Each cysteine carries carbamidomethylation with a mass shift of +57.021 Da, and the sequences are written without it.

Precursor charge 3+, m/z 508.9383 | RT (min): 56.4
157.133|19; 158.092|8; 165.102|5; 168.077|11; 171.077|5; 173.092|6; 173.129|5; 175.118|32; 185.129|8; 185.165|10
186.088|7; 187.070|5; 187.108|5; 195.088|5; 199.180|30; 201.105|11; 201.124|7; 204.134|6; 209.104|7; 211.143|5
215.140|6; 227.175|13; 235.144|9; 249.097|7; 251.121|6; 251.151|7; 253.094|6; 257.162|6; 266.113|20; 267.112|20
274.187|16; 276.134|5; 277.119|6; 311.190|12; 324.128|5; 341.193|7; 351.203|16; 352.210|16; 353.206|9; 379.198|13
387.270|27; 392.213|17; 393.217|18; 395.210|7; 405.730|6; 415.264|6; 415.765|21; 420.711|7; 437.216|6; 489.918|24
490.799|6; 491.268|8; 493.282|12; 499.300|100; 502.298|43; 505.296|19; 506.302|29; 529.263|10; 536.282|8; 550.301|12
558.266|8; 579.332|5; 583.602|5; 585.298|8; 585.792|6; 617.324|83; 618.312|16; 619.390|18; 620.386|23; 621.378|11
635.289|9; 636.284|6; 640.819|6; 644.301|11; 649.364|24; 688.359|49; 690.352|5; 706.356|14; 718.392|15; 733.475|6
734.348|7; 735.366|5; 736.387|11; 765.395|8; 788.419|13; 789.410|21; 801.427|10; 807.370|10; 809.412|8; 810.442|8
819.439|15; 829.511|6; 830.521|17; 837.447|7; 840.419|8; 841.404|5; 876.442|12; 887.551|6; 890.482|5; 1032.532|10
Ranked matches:
#1 LIEHGVSTADDLVR - confident, 99%
Modified residues: none | Molecular formula: C65H109N19O23 | Monoisotopic mass: 1523.7944 Da | Precursor error: -0.9 ppm | Bond coverage: 13 of 13 | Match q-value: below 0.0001 | Order not fixed by the main ion series: none
Labelled peaks: 617.32 y5 | 688.36 y6 | 502.30 y4 | 175.12 y1 | 199.18 a2 | 387.27 y3 | 649.36 b6 | 789.41 y7 | 274.19 y2 | 718.39 b7-H2O | 819.44 b8-H2O | 706.36 y13++ | 227.18 b2 | 550.30 b5 | 493.28 b4 | 876.44 y8 | 1032.53 y10 | 158.09 y1-NH3 | 585.30 y11++ | 837.45 b8 | 395.21 y7++ | 257.16 y2-NH3 | 437.22 int(IEHG) | 640.82 y12-H2O++ | 890.48 b9-H2O | 324.13 int(EHG)

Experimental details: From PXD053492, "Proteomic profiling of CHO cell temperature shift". The sample is from Cricetulus griseus. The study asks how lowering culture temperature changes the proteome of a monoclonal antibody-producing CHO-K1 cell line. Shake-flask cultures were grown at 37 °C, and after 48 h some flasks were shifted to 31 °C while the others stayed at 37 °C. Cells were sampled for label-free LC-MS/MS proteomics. Experimental condition: strain: CHO-K1 (monoclonal antibody producing); material: cells; medium: SFM-II; treatment: 37 °C (no shift). The sample was digested using trypsin. The mass spectrometer used was Orbitrap Eclipse, with HCD as the fragmentation method.